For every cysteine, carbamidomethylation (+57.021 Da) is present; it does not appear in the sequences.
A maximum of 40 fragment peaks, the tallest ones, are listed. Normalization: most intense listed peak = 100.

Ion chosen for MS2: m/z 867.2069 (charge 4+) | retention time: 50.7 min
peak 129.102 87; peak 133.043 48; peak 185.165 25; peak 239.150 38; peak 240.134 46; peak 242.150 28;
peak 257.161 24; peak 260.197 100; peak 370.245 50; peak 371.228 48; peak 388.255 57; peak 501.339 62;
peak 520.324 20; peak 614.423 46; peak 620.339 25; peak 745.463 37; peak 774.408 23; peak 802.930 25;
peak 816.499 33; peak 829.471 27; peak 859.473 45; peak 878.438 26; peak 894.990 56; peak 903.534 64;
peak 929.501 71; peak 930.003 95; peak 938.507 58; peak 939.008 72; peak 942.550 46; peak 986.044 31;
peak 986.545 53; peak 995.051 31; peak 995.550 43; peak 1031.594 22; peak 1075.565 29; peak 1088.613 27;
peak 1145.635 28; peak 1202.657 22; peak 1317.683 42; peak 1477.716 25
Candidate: IVGHLTHALKQGEYGLASICN[Deamidated]GGGGASAMLIQKL, 98%
Modified residues: deamidation on N21 | Monoisotopic mass: 3464.7908 Da | Error: +2.2 ppm | Order taken from the database: I1-L5, T6-A8, K10-G15, G25-A26, K33-L34
Fragment annotation: {"260.197": "y2", "388.255": "y3", "501.339": "y4", "614.423": "y5", "745.463": "y6", "816.499": "y7", "903.534": "y8", "1031.594": "y10", "1088.613": "y11", "1145.635": "y12", "1202.657": "y13", "1317.683": "y14", "1477.716": "y15", "520.324": "b5", "829.471": "b8", "942.550": "b9", "802.930": "b15^2+", "859.473": "b16^2+", "894.990": "b17^2+", "938.507": "b18^2+", "995.051": "b19^2+", "370.245": "y3-18", "371.228": "y3-17", "929.501": "b18-18^2+", "986.044": "b19-18^2+", "986.545": "b19-17^2+", "185.165": "a2", "242.150": "internal IQ", "257.161": "internal KQ", "133.043": "immonium C(cam)", "930.003": "b18-18^2+ 13C", "939.008": "b18^2+ 13C", "995.550": "b19^2+ 13C"}

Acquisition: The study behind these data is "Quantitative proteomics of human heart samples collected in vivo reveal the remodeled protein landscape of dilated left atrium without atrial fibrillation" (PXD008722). The analysed material came from Homo sapiens. Recorded for this sample: material: right atrium biopsy; clinical group: mitral valve regurgitation; fraction: 6. The digestion used trypsin. Spectra were acquired by HCD fragmentation; the instrument was Q Exactive.